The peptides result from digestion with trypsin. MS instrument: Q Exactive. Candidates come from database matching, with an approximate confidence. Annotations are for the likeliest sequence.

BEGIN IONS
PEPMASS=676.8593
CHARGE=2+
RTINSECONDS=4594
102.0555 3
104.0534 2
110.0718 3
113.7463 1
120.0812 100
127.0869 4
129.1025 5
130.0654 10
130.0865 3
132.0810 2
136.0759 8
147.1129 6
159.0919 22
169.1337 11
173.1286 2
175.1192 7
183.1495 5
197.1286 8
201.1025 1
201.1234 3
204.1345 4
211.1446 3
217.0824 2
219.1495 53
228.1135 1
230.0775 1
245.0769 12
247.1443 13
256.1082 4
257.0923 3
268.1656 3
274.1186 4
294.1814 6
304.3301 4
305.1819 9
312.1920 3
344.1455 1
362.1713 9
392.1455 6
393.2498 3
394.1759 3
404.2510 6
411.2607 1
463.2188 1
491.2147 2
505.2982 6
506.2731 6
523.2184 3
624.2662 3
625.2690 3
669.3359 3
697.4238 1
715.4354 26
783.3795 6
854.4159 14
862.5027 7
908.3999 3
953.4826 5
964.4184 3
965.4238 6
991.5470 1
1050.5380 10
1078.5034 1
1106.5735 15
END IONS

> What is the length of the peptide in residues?
12 amino acid residues.

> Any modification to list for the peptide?
Modifications to report: none.

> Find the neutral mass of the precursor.
A neutral mass of 1351.704 Da follows from (m/z − 1.00728) × 2.

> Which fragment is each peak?
147.1129	y(1) +K
204.1345	y(2) +G
305.1819	y(3) +T
404.2510	y(4) +V
505.2982	y(5) +T
715.4354	y(7) +PL
862.5027	y(8) +F
991.5470	y(9) +E
1106.5735	y(10) +D
247.1443	b(2) +FV
362.1713	b(3) +D
491.2147	b(4) +E
129.1025	y(1)-H2O
130.0865	y(1)-NH3
697.4238	y(7)-H2O
219.1495	a(2)
463.2188	a(4)
173.1286	TV-CO internal
183.1495	PL-CO internal
201.1234	TV internal
211.1446	PL internal
217.0824	DE-CO internal
245.0769	DE internal
294.1814	PLT-H2O internal
312.1920	PLT internal
344.1455	VDE internal
392.1455	DEF internal
411.2607	PLTV internal
102.0555	imm(E)
120.0812	imm(F)

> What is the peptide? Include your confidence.
FVDEFPLTVTGK
Match confidence: 0.99

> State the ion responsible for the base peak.
m/z 120.0812 is imm(F): the immonium ion of phenylalanine.

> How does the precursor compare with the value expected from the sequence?
Calc. m/z 676.8585, error +1.2 ppm.